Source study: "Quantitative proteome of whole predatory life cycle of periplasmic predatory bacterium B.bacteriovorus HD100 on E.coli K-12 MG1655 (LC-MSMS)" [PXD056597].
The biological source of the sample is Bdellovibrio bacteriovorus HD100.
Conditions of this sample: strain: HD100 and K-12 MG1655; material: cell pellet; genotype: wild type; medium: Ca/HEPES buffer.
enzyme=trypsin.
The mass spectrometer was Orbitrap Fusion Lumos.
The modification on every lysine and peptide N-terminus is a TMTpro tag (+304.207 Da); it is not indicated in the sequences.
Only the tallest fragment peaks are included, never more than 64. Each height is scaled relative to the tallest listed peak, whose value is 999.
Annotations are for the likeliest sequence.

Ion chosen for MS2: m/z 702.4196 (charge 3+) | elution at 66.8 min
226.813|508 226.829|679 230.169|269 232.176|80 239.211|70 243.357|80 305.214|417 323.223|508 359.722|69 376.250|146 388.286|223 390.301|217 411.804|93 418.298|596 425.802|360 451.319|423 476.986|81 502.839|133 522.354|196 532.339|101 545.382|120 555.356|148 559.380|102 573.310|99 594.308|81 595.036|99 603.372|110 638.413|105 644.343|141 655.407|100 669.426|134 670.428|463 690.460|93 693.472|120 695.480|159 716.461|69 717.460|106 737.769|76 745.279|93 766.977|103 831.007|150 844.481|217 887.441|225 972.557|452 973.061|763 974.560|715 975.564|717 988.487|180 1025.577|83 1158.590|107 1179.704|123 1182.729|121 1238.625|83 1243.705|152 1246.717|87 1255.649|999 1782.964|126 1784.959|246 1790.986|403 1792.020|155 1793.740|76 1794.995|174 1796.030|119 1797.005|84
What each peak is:
tag ion: 305.214
a1: 390.301
b1: 418.298
b2++: 425.802
b4++: 502.839
b5++: 559.380
y5: 573.310
b7++: 638.413
y6: 644.343
b9++: 766.977
b10++: 831.007
y13++: 844.481
y8: 887.441
y9: 988.487
y11: 1158.590
y12-NH3: 1238.625
y12: 1255.649
Ranking:
1. LKPGITGWAQVNGR 99%
Mods: only the fixed ones
Formula: C83[13C]14H159N23[15N]4O24
Calculated mass: 2104.2402 Da
Bonds covered: 10 of 13
Organism: Bdellovibrio bacteriovorus